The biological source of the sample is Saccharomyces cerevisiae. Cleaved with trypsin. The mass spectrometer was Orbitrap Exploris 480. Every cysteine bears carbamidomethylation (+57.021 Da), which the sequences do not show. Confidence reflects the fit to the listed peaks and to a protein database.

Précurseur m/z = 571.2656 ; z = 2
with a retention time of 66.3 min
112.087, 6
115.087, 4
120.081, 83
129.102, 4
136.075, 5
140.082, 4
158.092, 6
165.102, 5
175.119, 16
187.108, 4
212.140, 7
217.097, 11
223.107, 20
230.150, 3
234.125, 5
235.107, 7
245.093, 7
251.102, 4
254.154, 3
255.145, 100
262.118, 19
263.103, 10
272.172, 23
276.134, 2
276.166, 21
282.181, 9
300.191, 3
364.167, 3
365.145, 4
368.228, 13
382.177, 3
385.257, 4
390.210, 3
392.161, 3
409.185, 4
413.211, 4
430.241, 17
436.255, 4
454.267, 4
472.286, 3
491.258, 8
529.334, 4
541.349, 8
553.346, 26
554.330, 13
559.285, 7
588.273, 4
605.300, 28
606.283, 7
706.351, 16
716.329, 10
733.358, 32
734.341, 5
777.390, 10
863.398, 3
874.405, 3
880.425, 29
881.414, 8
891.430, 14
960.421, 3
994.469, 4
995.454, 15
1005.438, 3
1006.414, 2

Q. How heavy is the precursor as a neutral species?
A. The calculation (m/z − 1.00728) × 2 returns 1140.517 Da.

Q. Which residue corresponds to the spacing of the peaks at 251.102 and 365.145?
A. Subtraction gives 114.043, which matches the residue mass of asparagine (N) (114.043).

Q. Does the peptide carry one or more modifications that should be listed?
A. No reportable modification.

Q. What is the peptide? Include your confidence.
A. SYNAFEPASR
Certainty: high

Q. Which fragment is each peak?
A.
  112.087 Imm-R-NH3
  120.081 Imm-F
  136.075 Imm-Y
  158.092 y1-NH3
  175.119 y1
  223.107 a2
  251.102 b2
  365.145 b3
  413.211 y4-NH3
  430.241 y4
  559.285 y5
  706.351 y6
  777.390 y7
  874.405 y8-NH3
  891.430 y8

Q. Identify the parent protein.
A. Cytochrome b-c1 complex subunit 1, mitochondrial (COR1, P07256), residues 287 to 296.

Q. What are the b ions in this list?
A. b2 and b3.